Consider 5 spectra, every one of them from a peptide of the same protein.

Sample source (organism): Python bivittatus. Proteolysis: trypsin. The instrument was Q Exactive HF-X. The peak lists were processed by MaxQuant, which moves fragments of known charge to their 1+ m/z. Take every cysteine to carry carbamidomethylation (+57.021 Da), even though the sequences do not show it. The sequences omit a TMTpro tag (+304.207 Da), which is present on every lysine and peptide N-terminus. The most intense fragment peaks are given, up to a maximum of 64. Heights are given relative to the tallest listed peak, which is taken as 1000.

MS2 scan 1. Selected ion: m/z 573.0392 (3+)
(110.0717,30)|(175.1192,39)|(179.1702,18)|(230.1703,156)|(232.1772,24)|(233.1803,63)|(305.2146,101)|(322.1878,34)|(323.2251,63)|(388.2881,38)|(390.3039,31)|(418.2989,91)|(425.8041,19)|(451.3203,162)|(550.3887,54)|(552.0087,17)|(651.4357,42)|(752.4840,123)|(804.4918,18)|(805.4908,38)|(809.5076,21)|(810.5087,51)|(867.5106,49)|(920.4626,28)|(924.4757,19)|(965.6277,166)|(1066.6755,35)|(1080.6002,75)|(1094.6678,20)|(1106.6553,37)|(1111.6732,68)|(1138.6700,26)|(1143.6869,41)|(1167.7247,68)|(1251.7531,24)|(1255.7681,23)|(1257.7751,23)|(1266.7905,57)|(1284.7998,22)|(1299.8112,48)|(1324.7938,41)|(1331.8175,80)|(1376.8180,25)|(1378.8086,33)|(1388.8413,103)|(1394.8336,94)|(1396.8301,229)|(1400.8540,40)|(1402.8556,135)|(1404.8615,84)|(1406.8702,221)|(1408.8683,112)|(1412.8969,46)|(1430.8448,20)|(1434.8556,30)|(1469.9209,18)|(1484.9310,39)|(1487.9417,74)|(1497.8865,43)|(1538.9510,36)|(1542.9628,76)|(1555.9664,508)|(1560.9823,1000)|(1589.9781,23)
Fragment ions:
451.3203 → y1
550.3887 → y2
651.4357 → y3
752.4840 → y4
867.5106 → y5
1299.8112 → y6
418.2989 → b1
425.8041 → b2 2+
965.6277 → b3
1066.6755 → b4
1167.7247 → b5
1266.7905 → b6
390.3039 → a1
305.2146 → tag ion
Best candidate: LKDTTVK (0.99)

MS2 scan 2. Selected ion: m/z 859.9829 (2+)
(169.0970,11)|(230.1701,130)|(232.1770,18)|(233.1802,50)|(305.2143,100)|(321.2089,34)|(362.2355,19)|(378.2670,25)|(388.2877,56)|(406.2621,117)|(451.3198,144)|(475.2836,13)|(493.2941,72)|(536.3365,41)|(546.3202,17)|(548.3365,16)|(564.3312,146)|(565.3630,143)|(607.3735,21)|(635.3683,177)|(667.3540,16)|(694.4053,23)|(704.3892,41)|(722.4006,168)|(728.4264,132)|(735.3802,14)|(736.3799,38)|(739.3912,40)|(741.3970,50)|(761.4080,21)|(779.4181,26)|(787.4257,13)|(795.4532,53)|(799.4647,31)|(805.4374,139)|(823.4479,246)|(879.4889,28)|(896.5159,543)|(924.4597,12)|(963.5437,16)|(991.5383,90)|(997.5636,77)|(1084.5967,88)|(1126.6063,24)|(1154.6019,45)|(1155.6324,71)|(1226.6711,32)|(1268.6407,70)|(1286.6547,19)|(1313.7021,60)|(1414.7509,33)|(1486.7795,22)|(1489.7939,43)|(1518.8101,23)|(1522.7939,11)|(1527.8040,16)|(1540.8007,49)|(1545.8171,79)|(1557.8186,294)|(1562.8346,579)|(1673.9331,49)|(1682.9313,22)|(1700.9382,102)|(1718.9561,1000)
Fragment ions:
451.3198 → y1
565.3630 → y2
728.4264 → y3
799.4647 → y4
896.5159 → y5
997.5636 → y6
1084.5967 → y7
1155.6324 → y8
1226.6711 → y9
1313.7021 → y10
406.2621 → b1
493.2941 → b2
564.3312 → b3
635.3683 → b4
722.4006 → b5
823.4479 → b6
991.5383 → b8
1154.6019 → b9
1268.6407 → b10
548.3365 → y2-NH3
879.4889 → y5-NH3
475.2836 → b2-H2O
546.3202 → b3-H2O
704.3892 → b5-H2O
805.4374 → b6-H2O
378.2670 → a1
536.3365 → a3
607.3735 → a4
694.4053 → a5
795.4532 → a6
963.5437 → a8
1126.6063 → a9
1718.9561 → parent
169.0970 → internal PA
305.2143 → tag ion
Best candidate: TSAASTPAYNK (0.99)

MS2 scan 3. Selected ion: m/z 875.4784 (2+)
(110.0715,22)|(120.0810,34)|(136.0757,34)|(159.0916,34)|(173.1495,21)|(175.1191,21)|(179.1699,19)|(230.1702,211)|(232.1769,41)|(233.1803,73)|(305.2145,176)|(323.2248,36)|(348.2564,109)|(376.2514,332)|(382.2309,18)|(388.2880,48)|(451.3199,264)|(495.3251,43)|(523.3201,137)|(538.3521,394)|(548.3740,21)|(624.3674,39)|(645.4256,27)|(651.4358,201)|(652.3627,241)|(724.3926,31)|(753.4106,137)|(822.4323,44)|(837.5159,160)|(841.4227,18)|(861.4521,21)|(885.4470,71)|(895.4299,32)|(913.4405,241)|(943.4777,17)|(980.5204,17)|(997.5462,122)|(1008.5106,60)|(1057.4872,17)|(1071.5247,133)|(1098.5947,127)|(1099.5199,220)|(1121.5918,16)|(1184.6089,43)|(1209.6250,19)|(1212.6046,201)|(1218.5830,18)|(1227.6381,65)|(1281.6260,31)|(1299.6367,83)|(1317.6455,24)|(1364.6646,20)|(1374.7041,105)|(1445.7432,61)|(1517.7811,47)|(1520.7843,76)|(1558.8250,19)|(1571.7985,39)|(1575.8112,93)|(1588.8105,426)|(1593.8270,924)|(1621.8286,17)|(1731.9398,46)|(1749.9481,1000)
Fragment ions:
451.3199 → y1
538.3521 → y2
651.4358 → y3
837.5159 → y4
997.5462 → y5
1098.5947 → y6
1227.6381 → y7
1374.7041 → y8
376.2514 → b1
523.3201 → b2
652.3627 → b3
753.4106 → b4
913.4405 → b5
1099.5199 → b6
1212.6046 → b7
1299.6367 → b8
980.5204 → y5-NH3
1209.6250 → y7-H2O
895.4299 → b5-H2O
1281.6260 → b8-H2O
348.2564 → a1
495.3251 → a2
624.3674 → a3
885.4470 → a5
1071.5247 → a6
1184.6089 → a7
1749.9481 → parent
120.0810 → imm F
159.0916 → imm W
305.2145 → tag ion
Best candidate: AFETCWLSK (0.99)

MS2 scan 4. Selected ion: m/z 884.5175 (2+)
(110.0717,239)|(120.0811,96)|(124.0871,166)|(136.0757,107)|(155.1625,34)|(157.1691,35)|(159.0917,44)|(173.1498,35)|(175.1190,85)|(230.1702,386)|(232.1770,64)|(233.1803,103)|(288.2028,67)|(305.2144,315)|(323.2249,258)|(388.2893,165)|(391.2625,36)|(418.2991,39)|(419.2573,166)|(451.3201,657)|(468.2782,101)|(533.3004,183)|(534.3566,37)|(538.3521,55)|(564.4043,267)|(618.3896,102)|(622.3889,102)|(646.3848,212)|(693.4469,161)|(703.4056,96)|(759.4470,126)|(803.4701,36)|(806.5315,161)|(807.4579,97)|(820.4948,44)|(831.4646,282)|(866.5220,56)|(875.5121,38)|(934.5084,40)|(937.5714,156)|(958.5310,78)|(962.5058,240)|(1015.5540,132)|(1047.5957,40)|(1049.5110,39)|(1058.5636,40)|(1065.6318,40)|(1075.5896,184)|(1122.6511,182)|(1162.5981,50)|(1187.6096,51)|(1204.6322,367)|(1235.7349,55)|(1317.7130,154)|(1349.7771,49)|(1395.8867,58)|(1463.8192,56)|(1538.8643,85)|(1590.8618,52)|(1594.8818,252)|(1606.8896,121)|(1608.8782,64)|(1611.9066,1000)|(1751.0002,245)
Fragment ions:
451.3201 → y1
564.4043 → y2
693.4469 → y3
806.5315 → y4
937.5714 → y5
1065.6318 → y6
1122.6511 → y7
1235.7349 → y8
1349.7771 → y9
419.2573 → b1
533.3004 → b2
646.3848 → b3
703.4056 → b4
831.4646 → b5
962.5058 → b6
1075.5896 → b7
1204.6322 → b8
1317.7130 → b9
1058.5636 → b7-NH3
1187.6096 → b8-NH3
391.2625 → a1
618.3896 → a3
803.4701 → a5
934.5084 → a6
1047.5957 → a7
875.5121 → parent-H2O 2+
305.2144 → tag ion
Best candidate: NNLGQMLEIK (0.99)

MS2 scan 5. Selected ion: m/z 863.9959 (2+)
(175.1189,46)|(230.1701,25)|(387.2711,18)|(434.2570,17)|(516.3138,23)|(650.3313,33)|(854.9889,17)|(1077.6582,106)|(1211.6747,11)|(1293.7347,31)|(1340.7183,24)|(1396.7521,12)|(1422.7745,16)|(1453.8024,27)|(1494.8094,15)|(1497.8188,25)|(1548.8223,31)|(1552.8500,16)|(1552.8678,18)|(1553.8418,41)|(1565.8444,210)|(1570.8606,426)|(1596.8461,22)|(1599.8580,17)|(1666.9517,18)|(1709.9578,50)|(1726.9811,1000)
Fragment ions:
175.1189 → y1
387.2711 → y3
516.3138 → y4
1077.6582 → y6
1293.7347 → y8
434.2570 → b1
650.3313 → b3
1211.6747 → b5
1340.7183 → b6
1453.8024 → b7
1552.8678 → b8
854.9889 → parent-H2O 2+
1726.9811 → parent
Best candidate: ETDKEEIVR (0.99)

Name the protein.
Xin actin-binding repeat-containing protein 2 (XIRP2, A0A9F2R0K0).